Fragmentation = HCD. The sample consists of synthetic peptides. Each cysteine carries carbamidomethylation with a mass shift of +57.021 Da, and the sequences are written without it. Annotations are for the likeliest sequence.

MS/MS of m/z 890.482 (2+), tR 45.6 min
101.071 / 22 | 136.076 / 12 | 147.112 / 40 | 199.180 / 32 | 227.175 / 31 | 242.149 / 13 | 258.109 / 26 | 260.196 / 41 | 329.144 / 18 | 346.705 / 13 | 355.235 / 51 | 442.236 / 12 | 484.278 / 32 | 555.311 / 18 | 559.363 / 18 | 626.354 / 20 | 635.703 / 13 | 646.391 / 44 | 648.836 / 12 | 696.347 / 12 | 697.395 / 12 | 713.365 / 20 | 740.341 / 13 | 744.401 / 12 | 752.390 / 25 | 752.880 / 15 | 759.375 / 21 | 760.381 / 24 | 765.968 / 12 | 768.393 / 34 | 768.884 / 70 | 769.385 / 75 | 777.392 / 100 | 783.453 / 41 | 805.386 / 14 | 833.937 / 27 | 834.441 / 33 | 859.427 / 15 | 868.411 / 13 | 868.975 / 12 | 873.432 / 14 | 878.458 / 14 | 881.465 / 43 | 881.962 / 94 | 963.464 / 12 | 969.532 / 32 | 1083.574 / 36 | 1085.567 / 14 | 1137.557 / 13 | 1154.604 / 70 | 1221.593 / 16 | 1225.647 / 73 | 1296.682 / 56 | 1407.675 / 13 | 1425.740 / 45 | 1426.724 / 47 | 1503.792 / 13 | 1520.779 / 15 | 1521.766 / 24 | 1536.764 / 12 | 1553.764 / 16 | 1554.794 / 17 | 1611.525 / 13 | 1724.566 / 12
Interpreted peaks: 147.112 y1 +K, 260.196 y2 +I, 559.363 y4 +WL, 646.391 y5 +S, 783.453 y6 +H, 969.532 y7 +W, 1083.574 y8 +N, 1154.604 y9 +A, 1225.647 y10 +A, 1296.682 y11 +A, 648.836 y11++, 1425.740 y12 +E, 713.365 y12++, 1553.764 y13 +Q, 777.392 y13++, 833.937 y14++ +L, 227.175 b2 +LL, 355.235 b3 +Q, 484.278 b4 +E, 555.311 b5 +A, 626.354 b6 +A, 697.395 b7 +A, 1221.593 b11, 1407.675 b12 +W, 1520.779 b13 +L, 1536.764 y13-NH3, 768.393 y13-H2O++, 768.884 y13-NH3++, 199.180 a2, 881.465 precursor-H2O++, 881.962 precursor-NH3++, 242.149 internal LQ, 258.109 internal QE, 329.144 internal QEA, 101.071 imm. Q, 769.385 y13-NH3++ iso1, 834.441 y14++ iso1
Call: LLQEAAANWHSWLIK (99%)
Mods: none
Bond coverage: 14 of 14